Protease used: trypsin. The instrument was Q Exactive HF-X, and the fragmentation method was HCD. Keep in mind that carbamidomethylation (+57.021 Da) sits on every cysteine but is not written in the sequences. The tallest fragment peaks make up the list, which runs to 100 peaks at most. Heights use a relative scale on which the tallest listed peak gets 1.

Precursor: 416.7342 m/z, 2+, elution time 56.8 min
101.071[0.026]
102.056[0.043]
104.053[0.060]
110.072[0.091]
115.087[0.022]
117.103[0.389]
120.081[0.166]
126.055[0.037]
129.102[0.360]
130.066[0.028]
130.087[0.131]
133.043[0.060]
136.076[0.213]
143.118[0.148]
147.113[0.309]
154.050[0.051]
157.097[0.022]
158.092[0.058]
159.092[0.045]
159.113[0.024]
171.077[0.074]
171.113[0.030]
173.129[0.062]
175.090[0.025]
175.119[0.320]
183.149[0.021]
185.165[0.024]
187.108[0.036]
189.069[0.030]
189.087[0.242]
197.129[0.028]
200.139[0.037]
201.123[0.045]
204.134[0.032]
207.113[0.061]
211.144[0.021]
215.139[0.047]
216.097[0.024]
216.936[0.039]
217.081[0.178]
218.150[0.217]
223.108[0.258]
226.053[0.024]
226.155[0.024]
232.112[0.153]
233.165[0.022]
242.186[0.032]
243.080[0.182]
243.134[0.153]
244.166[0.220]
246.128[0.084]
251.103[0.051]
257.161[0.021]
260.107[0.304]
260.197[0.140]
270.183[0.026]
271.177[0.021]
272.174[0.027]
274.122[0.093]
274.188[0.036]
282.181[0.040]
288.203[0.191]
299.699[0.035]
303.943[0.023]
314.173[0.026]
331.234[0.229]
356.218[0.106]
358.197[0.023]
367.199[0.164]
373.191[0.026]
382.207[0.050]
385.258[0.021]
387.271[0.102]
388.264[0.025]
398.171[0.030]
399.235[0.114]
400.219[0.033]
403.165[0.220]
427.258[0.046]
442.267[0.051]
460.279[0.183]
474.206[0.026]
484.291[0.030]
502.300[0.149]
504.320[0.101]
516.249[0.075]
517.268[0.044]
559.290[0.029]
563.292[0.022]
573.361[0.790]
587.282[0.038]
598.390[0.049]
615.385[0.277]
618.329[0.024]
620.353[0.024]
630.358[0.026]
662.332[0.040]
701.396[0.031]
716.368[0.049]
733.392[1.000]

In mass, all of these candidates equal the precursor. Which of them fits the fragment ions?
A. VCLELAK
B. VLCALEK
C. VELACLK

The answer is A.

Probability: 0.99
Fragment ions: 102.056 is Imm-E, 129.102 is y1-H2O, 130.087 is y1-NH3, 133.043 is Imm-C(cam), 147.113 is y1, 200.139 is y2-H2O, 201.123 is y2-NH3, 218.150 is y2, 232.112 is a2, 260.107 is b2, 314.173 is int. ELA, 331.234 is y3, 356.218 is int. LEL, 358.197 is y6-H2O 2+, 367.199 is y6 2+, 373.191 is b3, 403.165 is int. CLE, 427.258 is int. LELA, 442.267 is y4-H2O, 460.279 is y4, 516.249 is int. CLEL, 573.361 is y5, 716.368 is y6-NH3, 733.392 is y6